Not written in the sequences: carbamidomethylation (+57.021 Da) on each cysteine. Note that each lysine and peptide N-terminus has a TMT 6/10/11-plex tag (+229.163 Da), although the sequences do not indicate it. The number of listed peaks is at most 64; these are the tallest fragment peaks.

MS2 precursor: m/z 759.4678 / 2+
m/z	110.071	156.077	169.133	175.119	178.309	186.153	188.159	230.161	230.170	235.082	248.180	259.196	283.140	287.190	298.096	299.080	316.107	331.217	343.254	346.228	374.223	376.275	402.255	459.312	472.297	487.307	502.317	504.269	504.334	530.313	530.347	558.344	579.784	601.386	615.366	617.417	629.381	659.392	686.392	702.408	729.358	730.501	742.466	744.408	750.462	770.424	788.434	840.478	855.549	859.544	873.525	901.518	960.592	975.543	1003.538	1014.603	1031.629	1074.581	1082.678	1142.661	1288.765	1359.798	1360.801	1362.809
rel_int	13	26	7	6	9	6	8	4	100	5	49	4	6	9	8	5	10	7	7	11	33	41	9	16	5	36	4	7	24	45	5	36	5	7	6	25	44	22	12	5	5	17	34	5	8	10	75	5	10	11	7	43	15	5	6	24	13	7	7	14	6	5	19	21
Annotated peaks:
  376.275 y1
  504.334 y2
  617.417 y3
  730.501 y4
  859.544 y5
  960.592 y6
  1031.629 y7
  287.190 b1
  374.223 b2
  487.307 b3
  558.344 b4
  659.392 b5
  788.434 b6
  901.518 b7
  1014.603 b8
  1142.661 b9
  770.424 b6-H2O
  259.196 a1
  346.228 a2
  459.312 a3
  530.347 a4
  873.525 a7
  750.462 precursor-H2O++
  230.170 whole tag
Sequences that fit:
1. GSLATEILQK, probability 99%
Mass error: -1.3 ppm; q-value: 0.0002; Measured neutral mass: 1516.921 Da; Cleavage: one end was not made by the enzyme

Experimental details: Sampled organism(s): Mus musculus. Experimental condition: material: jejunal tissue. The proteins were cleaved with trypsin. The measurements used Orbitrap Fusion Lumos as the mass spectrometer and HCD for fragmentation.